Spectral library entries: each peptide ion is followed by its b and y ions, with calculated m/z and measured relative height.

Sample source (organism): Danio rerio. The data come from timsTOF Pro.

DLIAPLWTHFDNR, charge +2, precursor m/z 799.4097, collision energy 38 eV
229.118 | 80 [b2]; 342.202 | 91 [b3]; 413.239 | 100 [b4]; 510.292 | 14 [b5]; 551.257 | 14 [y4]; 623.376 | 35 [b6];
688.316 | 46 [y5]; 789.364 | 46 [y6]; 809.456 | 38 [b7]; 910.503 | 80 [b8]; 975.443 | 49 [y7]; 1047.562 | 28 [b9];
1088.527 | 15 [y8]; 1185.580 | 72 [y9]; 1194.631 | 63 [b10]; 1256.617 | 82 [y10]; 1369.701 | 32 [y11]

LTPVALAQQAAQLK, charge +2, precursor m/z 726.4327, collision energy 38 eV
215.139 | 14 [b2]; 260.197 | 15 [y2]; 312.192 | 18 [b3]; 388.255 | 28 [y3]; 411.260 | 14 [b4]; 459.293 | 38 [y4];
482.297 | 18 [b5]; 530.330 | 49 [y5]; 595.381 | 18 [b6]; 658.388 | 46 [y6]; 666.419 | 8 [b7]; 786.447 | 100 [y7];
857.484 | 80 [y8]; 922.536 | 4 [b9]; 970.568 | 13 [y9]; 993.573 | 13 [b10]; 1041.605 | 58 [y10]; 1064.610 | 4 [b11];
1140.674 | 3 [y11]; 1237.726 | 9 [y12]

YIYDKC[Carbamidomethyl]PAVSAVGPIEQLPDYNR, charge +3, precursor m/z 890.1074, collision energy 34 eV
289.162 | 88 [y2]; 389.198 | 43 [y6 2+]; 452.225 | 20 [y3]; 453.227 | 22 [y7 2+]; 506.234 | 43 [b8 2+]; 517.749 | 58 [y8 2+];
555.245 | 51 [b4]; 555.768 | 64 [b9 2+]; 567.252 | 62 [y4]; 599.284 | 51 [b10 2+]; 622.817 | 61 [y10 2+]; 634.803 | 45 [b11 2+];
651.328 | 50 [y11 2+]; 664.305 | 100 [y5]; 683.340 | 89 [b5]; 684.337 | 12 [b12 2+]; 700.862 | 12 [y12 2+]; 712.848 | 25 [b13 2+];
736.381 | 48 [y13 2+]; 761.374 | 48 [b14 2+]; 777.389 | 60 [y6]; 779.897 | 43 [y14 2+]; 817.916 | 23 [b15 2+]; 829.431 | 49 [y15 2+];
843.371 | 21 [b6]; 882.437 | 25 [b16 2+]; 905.448 | 21 [y7]; 913.476 | 45 [y17 2+]; 946.467 | 60 [b17 2+]; 1003.009 | 62 [b18 2+];
1011.460 | 25 [b8]; 1034.490 | 11 [y8]; 1109.048 | 25 [b20 2+]; 1110.529 | 14 [b9]; 1196.584 | 48 [y21 2+]; 1197.561 | 43 [b10];
1244.627 | 35 [y10]; 1247.602 | 48 [b22 2+]; 1268.598 | 12 [b11]; 1301.648 | 50 [y11]; 1367.666 | 13 [b12]; 1424.688 | 10 [b13]

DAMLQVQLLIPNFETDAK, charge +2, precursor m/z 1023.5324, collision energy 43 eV
318.112 | 24 [b3]; 333.177 | 39 [y3]; 431.196 | 41 [b4]; 434.225 | 39 [y4]; 559.254 | 57 [b5]; 563.267 | 33 [y5];
658.323 | 100 [b6]; 710.336 | 7 [y6]; 786.381 | 24 [b7]; 824.378 | 8 [y7]; 899.466 | 48 [b8]; 921.431 | 75 [y8];
1012.550 | 39 [b9]; 1034.515 | 66 [y9]; 1125.634 | 18 [b10]; 1147.599 | 32 [y10]; 1260.683 | 19 [y11]; 1388.742 | 7 [y12];
1487.810 | 14 [y13]

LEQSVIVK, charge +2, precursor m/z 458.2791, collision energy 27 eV
246.181 | 82 [y2]; 359.265 | 47 [y3]; 371.193 | 21 [b3]; 458.225 | 100 [b4]; 545.366 | 44 [y5]; 557.293 | 82 [b5];
673.424 | 77 [y6]; 802.467 | 61 [y7]

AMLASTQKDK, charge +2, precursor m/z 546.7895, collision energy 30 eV
262.140 | 92 [y2]; 390.235 | 44 [y3]; 518.293 | 65 [y4]; 619.341 | 100 [y5]; 706.373 | 50 [y6]; 777.410 | 19 [y7];
890.494 | 77 [y8]

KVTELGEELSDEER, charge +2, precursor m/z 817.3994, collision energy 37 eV
228.171 | 75 [b2]; 304.162 | 39 [y2]; 433.204 | 51 [y3]; 458.261 | 81 [b4]; 571.345 | 100 [b5]; 628.366 | 40 [b6];
635.263 | 98 [y5]; 748.347 | 47 [y6]; 757.409 | 18 [b7]; 877.390 | 72 [y7]; 886.452 | 75 [b8]; 999.536 | 18 [b9];
1006.432 | 21 [y8]; 1063.454 | 70 [y9]; 1176.538 | 19 [y10]

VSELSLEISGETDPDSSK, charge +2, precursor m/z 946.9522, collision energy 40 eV
316.150 | 37 [b3]; 321.177 | 43 [y3]; 429.234 | 62 [b4]; 436.204 | 16 [y4]; 516.266 | 32 [b5]; 533.257 | 100 [y5];
629.350 | 37 [b6]; 648.284 | 26 [y6]; 749.331 | 21 [y7]; 758.393 | 82 [b7]; 871.477 | 29 [b8]; 878.374 | 32 [y8];
935.395 | 43 [y9]; 958.509 | 14 [b9]; 1015.531 | 17 [b10]; 1022.427 | 71 [y10]; 1135.511 | 50 [y11]; 1144.573 | 28 [b11];
1245.621 | 15 [b12]; 1264.554 | 16 [y12]; 1360.648 | 29 [b13]; 1377.638 | 15 [y13]; 1464.670 | 26 [y14]

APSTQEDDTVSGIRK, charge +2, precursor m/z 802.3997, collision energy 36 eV
303.214 | 67 [y2]; 357.177 | 75 [b4]; 473.319 | 33 [y4]; 485.235 | 32 [b5]; 560.352 | 87 [y5]; 614.278 | 15 [b6];
659.420 | 62 [y6]; 729.305 | 38 [b7]; 760.468 | 70 [y7]; 844.332 | 42 [b8]; 875.495 | 32 [y8]; 990.521 | 55 [y9];
1044.448 | 38 [b10]; 1119.564 | 35 [y10]; 1131.480 | 40 [b11]; 1247.623 | 100 [y11]; 1301.586 | 35 [b13]

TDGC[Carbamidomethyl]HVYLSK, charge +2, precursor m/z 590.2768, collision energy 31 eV
217.082 | 40 [b2]; 234.145 | 33 [y2]; 274.103 | 30 [b3]; 347.229 | 51 [y3]; 434.134 | 10 [b4]; 510.292 | 100 [y4];
571.193 | 53 [b5]; 609.361 | 28 [y5]; 670.261 | 69 [b6]; 746.420 | 73 [y6]; 833.325 | 63 [b7]; 906.450 | 4 [y7];
946.409 | 8 [b8]; 963.472 | 30 [y8]; 1033.441 | 36 [b9]; 1078.499 | 6 [y9]

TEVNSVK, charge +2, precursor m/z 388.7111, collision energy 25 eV
246.181 | 26 [y2]; 330.166 | 27 [b3]; 333.213 | 34 [y3]; 444.209 | 21 [b4]; 447.256 | 100 [y4]; 531.241 | 16 [b5];
546.325 | 61 [y5]; 675.367 | 33 [y6]

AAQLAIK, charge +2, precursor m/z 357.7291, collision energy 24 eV
260.197 | 100 [y2]; 271.140 | 21 [b3]; 331.234 | 23 [y3]; 384.224 | 36 [b4]; 444.318 | 89 [y4]; 455.261 | 19 [b5];
572.377 | 95 [y5]; 643.414 | 51 [y6]

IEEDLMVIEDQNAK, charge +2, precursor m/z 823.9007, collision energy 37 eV
243.134 | 100 [b2]; 332.193 | 67 [y3]; 372.177 | 33 [b3]; 460.251 | 16 [y4]; 487.203 | 96 [b4]; 575.278 | 51 [y5];
600.288 | 92 [b5]; 704.321 | 37 [y6]; 731.328 | 31 [b6]; 817.405 | 61 [y7]; 830.396 | 41 [b7]; 916.473 | 77 [y8];
943.480 | 12 [b8]; 1047.514 | 53 [y9]; 1160.598 | 12 [y10]; 1187.550 | 35 [b10]; 1500.689 | 51 [b13]

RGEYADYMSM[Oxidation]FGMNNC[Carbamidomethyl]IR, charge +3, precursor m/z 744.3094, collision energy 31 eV
288.203 | 17 [y2]; 343.172 | 27 [b3]; 428.185 | 65 [b7 2+]; 432.694 | 53 [y7 2+]; 448.234 | 40 [y3]; 493.705 | 53 [b8 2+];
506.229 | 26 [y8 2+]; 506.236 | 47 [b4]; 537.221 | 10 [b9 2+]; 562.277 | 23 [y4]; 577.273 | 7 [b5]; 579.746 | 28 [y9 2+];
610.739 | 35 [b10 2+]; 623.262 | 100 [y10 2+]; 676.320 | 47 [y5]; 688.783 | 35 [y11 2+]; 692.300 | 43 [b6]; 712.784 | 31 [b12 2+];
770.314 | 20 [y12 2+]; 778.304 | 30 [b13 2+]; 807.360 | 25 [y6]; 855.363 | 17 [b7]; 864.381 | 26 [y7]; 972.363 | 17 [b16 2+];
986.404 | 18 [b8]; 1011.450 | 7 [y8]; 1028.905 | 50 [b17 2+]; 1073.436 | 6 [b9]; 1158.485 | 24 [y9]; 1220.471 | 7 [b10];
1245.517 | 44 [y10]